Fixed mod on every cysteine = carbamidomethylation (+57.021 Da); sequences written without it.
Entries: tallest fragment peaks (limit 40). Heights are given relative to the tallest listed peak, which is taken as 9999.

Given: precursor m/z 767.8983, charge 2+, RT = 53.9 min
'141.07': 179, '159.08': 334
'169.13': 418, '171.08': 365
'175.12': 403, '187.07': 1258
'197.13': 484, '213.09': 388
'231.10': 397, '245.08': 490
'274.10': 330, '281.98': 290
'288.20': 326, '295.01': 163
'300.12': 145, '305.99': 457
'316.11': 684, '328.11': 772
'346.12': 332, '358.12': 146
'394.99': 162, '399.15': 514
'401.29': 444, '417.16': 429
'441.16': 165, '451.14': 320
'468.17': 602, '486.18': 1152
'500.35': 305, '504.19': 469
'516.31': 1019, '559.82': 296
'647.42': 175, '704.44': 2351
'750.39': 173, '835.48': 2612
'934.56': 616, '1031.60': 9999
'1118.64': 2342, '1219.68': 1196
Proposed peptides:
1. AN[+0.9840]ETSPVMGFVLLR (99%)
Elemental formula: C68H111N17O21S
Calculated monoisotopic mass: 1533.7861 Da
Bond coverage: 12 of 13
Protein: Olfactory receptor 2S2 (OR2S2, Q9NQN1)
Taxon: Homo sapiens
Order not shown by the fragments: A1-N2
Marked peaks:
'141.07': 179 unknown, '159.08': 334 a_2+
'169.13': 418 PV-CO internal, '171.08': 365 unknown
'175.12': 403 y_1+, '187.07': 1258 b_2+
'197.13': 484 PV internal, '213.09': 388 ET-H2O internal
'231.10': 397 ET internal, '245.08': 490 N[+0.9840]E internal
'274.10': 330 unknown, '281.98': 290 unknown
'288.20': 326 y_2+, '295.01': 163 unknown
'300.12': 145 unknown, '305.99': 457 unknown
'316.11': 684 b_3+, '328.11': 772 N[+0.9840]ET-H2O internal
'346.12': 332 N[+0.9840]ET internal, '358.12': 146 unknown
'394.99': 162 unknown, '399.15': 514 b_4-H2O+
'401.29': 444 y_3+, '417.16': 429 b_4+
'441.16': 165 unknown, '451.14': 320 unknown
'468.17': 602 unknown, '486.18': 1152 b_5-H2O+
'500.35': 305 y_4+, '504.19': 469 b_5+
'516.31': 1019 y_9++, '559.82': 296 y_10++
'647.42': 175 y_5+, '704.44': 2351 y_6+
'750.39': 173 unknown, '835.48': 2612 y_7+
'934.56': 616 y_8+, '1031.60': 9999 y_9+
'1118.64': 2342 y_10+, '1219.68': 1196 y_11+

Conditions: Material from Homo sapiens was analysed. Cleavage enzyme: trypsin. Fragmentation | HCD.